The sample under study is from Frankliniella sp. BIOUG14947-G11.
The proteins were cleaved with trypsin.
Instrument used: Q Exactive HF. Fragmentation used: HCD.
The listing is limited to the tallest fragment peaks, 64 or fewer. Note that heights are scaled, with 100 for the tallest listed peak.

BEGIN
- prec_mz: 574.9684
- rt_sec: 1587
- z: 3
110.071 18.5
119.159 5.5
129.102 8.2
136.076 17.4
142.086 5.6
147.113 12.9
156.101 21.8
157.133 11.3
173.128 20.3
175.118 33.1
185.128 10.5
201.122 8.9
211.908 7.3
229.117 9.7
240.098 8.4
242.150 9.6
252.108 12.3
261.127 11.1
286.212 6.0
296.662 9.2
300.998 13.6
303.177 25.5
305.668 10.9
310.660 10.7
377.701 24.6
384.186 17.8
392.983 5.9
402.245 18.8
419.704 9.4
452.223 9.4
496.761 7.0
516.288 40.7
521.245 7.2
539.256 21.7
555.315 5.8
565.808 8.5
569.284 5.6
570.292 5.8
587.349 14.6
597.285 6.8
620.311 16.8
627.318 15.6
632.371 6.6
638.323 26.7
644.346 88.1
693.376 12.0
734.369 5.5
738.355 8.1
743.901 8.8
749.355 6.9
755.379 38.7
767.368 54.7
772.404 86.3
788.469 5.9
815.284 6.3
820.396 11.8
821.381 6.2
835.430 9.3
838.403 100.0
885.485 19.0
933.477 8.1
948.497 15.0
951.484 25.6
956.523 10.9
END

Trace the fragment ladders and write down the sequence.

The uncharged mass of the precursor at m/z 574.9684 (3+) is 1721.883 Da.

y series, reading in from the C-terminus, initial value water plus a proton (19.018):
y1 175.118: +156.100 = R
y2 303.177: +128.059 = Q
y3 402.245: +99.068 = V
y4 516.288: +114.043 = N
y5 644.346: +128.058 = Q
y6 772.404: +128.058 = Q
y7 885.485: +113.081 = L/I
y8 956.523: +71.038 = A
Last y ion to MH+: 766.37 = a stretch of undetermined residues

b series, N-terminal residue first, counted from a proton (1.007):
b2 252.108: +251.101 = a gap, perhaps H + N
b? 452.223: +200.115 = a gap, perhaps L/I + S, or T + V
b? 539.256: +87.033 = S
b? 638.323: +99.067 = V
b? 767.368: +129.045 = E
b? 838.403: +71.035 = A
b? 951.484: +113.081 = L/I

From these steps alone: [gap 251.101][gap 200.115]SVEALQQNVQR. Leu and Ile weigh the same, so both are written L.

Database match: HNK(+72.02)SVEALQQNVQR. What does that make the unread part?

- HN: calculated 251.102, observed 251.101
- K(+72.02): calculated 200.116, observed 200.115
Its calculated mass is 1721.881 Da, and the precursor gives 1721.883.

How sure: 0.90
Fragment assignments: 838.403 b7; 644.346 y5; 772.404 y6; 767.368 b6; 516.288 y4; 755.379 y6-NH3; 175.118 y1; 638.323 b5; 951.484 b8; 303.177 y2; 539.256 b4; 885.485 y7; 402.245 y3; 110.071 imm H; 384.186 b6^2; 620.311 b5-H2O; 627.318 y5-NH3; 252.108 b2; 820.396 b7-H2O; 157.133 internal-AL-CO; 261.127 b4-H2O^2; 956.523 y8; 310.660 b5-H2O^2; 185.128 internal-AL; 229.117 internal-VE; 242.150 internal-LQ; 419.704 b7^2; 452.223 b3; 201.122 internal-VE-CO; 933.477 b8-H2O; 521.245 b4-H2O; 749.355 b6-H2O; 821.381 b7-NH3